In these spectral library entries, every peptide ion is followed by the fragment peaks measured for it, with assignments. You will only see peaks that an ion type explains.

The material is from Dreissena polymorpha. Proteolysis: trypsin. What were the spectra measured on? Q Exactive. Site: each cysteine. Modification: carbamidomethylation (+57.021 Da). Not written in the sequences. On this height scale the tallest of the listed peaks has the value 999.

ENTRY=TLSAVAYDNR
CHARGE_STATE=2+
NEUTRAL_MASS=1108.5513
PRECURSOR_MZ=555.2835
mz	relative abundance	ion
86.097	421	imm L/I
131.082	55	int(SA-28)
136.076	379	imm Y
143.118	71	int(AV-28)
158.093	59	y1-17
159.077	64	int(SA)
171.114	51	int(AV)
175.119	202	y1
187.144	999	a2
197.129	73	b2-18
215.139	338	b2
272.137	68	y2-17
284.161	83	b3-18
289.162	333	y2
302.172	50	b3
355.199	78	b4-18
567.250	112	y4
638.289	300	y5
737.358	183	y6
808.395	131	y7
895.425	549	y8
$$$$
Match probability: 99%

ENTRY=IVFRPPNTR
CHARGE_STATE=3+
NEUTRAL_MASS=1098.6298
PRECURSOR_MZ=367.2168
mz	relative abundance	ion
86.097	999	imm L/I
87.056	19	imm N
112.087	36	imm R-17
120.081	169	imm F
158.092	34	y1-17
175.119	170	y1
185.165	157	a2
213.160	17	b2
292.660	74	y5(2+)
304.176	70	int(FR)
362.199	19	y6-17(2+)
370.712	20	y6(2+)
403.245	50	int(VFR)
435.735	11	y7-17(2+)
444.245	320	y7(2+)
487.266	34	y4
493.780	280	y8(2+)
567.287	37	y5-17
584.315	243	y5
723.394	23	y6-17
870.460	19	y7-17
$$$$
Match probability: 99%

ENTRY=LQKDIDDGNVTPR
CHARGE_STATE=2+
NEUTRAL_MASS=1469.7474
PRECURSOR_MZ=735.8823
mz	relative abundance	ion
112.088	30	imm R-17
129.113	41	imm R
175.119	145	y1
225.123	250	b2-17
242.149	478	b2
244.131	103	int(KD)
255.145	148	y2-17
272.171	275	y2
357.213	37	int(KDI)
372.186	32	int(QKD)
373.218	189	y3
468.244	45	b4-17
485.269	187	b4
586.327	35	y5
606.795	42	y11-17(2+)
615.309	532	y11(2+)
643.350	679	y6
670.337	182	y12-18(2+)
758.378	488	y7
873.403	784	y8
986.491	620	y9
1083.500	35	y10-18
1101.513	999	y10
1229.610	687	y11
$$$$
Match probability: 99%

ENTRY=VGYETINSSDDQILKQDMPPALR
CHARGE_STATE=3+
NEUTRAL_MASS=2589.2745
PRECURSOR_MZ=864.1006
mz	relative abundance	ion
193.097	263	int(GY-28)
202.083	51	int(NS)
213.087	97	int(ET-18)
221.092	200	int(GY)
231.099	47	int(ET)
244.092	47	int(DQ)
265.119	106	int(YE-28)
288.202	64	y2
293.113	208	int(YE)
320.160	171	b3
350.135	119	int(GYE)
376.150	67	int(YET-18)
394.159	96	int(YET)
421.208	78	a4
446.152	57	int(SDDQ)
449.205	79	b4
451.183	71	int(GYET)
456.291	154	y4
528.286	51	y9(2+)
532.238	150	b5-18
536.318	61	y5-17
550.252	61	b5
553.346	999	y5
645.326	60	b6-18
684.387	794	y6
696.891	48	y12-17(2+)
705.397	72	y12(2+)
762.908	83	y13(2+)
799.415	320	y7
820.422	53	y14(2+)
898.455	55	y16-18(2+)
907.465	205	y16(2+)
910.448	78	y8-17
927.472	608	y8
955.966	116	y17-17(2+)
964.484	366	y17(2+)
1021.021	136	y18(2+)
1055.566	516	y9
1063.038	52	y19-17(2+)
1071.544	211	y19(2+)
1136.067	78	y20(2+)
1168.653	537	y10
1281.737	158	y11
1409.791	62	y12
1524.822	49	y13
1525.827	50	y13 M+1
1639.835	47	y14
$$$$
Match probability: 99%

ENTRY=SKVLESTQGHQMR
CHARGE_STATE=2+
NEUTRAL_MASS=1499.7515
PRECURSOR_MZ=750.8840
mz	relative abundance	ion
216.134	979	b2
297.192	226	b3-18
315.203	382	b3
428.284	112	b4
628.300	130	y5
857.404	136	y7
944.437	626	y8
1073.483	721	y9
1186.550	999	y10
1285.645	217	y11
$$$$
Match probability: 99%